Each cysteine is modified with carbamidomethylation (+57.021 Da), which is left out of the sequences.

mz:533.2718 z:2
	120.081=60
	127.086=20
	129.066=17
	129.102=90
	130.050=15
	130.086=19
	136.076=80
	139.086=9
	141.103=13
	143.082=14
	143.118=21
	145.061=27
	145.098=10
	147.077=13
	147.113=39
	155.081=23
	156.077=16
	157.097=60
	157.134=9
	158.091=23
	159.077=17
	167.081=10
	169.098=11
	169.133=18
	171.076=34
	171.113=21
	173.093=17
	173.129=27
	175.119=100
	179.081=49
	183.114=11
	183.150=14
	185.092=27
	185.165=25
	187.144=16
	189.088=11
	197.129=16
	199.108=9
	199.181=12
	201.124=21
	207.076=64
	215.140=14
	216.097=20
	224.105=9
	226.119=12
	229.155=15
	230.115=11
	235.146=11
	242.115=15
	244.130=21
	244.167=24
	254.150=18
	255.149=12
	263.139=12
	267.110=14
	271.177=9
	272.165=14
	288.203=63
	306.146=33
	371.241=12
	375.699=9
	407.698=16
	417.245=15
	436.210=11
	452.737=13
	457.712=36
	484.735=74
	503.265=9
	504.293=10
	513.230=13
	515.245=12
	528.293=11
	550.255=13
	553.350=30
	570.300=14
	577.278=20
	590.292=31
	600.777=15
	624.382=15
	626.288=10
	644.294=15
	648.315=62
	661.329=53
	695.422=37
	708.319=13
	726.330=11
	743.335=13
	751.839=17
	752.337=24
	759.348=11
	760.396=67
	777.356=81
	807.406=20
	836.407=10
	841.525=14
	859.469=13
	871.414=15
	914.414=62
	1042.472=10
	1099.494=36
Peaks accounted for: 175.12 is y1 +R; 503.27 is y5; 590.29 is y6 +S; 661.33 is y7 +A; 760.40 is y8 +V; 859.47 is y9 +V; 207.08 is b1 +(+43.01)-Y; 306.15 is b2 +V; 158.09 is y1-NH3; 255.15 is y2-NH3; 644.29 is y7-NH3; 179.08 is a1; 224.11 is internal SGP-H2O; 242.12 is internal SGP; 136.08 is imm(Y)
Top candidate: (+43.01)-YVVASSSGPR
P(correct): 0.90
Modified residues: carbamylation on the N-terminus
Elemental formula: C45H72N14O16
Monoisotopic mass: 1064.5251 Da
Intensity explained: 24%
Bonds covered: 6 of 9
Residues the ladder does not order: S6-P9

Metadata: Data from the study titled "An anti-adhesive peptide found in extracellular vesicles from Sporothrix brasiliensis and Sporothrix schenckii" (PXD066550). Species sampled: Sporothrix sp. Peptides were produced with trypsin as the protease. The instrument in this experiment was Orbitrap Exploris 480; ions were fragmented by HCD.